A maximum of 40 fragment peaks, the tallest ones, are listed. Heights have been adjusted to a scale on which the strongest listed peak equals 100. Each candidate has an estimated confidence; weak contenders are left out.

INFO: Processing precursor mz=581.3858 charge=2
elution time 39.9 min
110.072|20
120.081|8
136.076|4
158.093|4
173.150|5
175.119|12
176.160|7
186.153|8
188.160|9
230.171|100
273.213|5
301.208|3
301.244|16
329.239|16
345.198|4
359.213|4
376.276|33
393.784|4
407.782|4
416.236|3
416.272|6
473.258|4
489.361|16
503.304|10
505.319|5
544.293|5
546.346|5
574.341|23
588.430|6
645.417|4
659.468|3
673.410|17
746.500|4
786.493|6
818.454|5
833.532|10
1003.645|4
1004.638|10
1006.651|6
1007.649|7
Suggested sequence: (+229.16)-VSSAVLK(+229.16) 99%
Mods: a TMT 6/10/11-plex tag on the N-terminus and a TMT 6/10/11-plex tag on K7
Chemical formula: C47[13C]8H98N10[15N]2O14
Theoretical neutral mass: 1160.7535 Da
Error: +3.1 ppm
Matched intensity: 65%
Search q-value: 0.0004
Protein match: NADH dehydrogenase [ubiquinone] 1 alpha subcomplex subunit 8 (Ndufa8, Q9DCJ5)
Location: 20-26
Protein's organism: Mus musculus
Observed mass: 1160.757 Da
Order not fixed by the main ion series: none
Peak assignments:
230.171  intact tag
301.244  a1
329.239  b1
376.276  y1
416.272  b2
489.361  y2
503.304  b3
546.346  a4
574.341  b4
588.430  y3
645.417  a5
659.468  y4
673.410  b5
746.500  y5
786.493  b6
833.532  y6

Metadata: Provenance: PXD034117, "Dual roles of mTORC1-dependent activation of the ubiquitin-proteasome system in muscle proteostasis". The sample analysed here came from Mus musculus. Sample conditions: material: skeletal muscle. Digested with trypsin. Instrument = Q Exactive HF.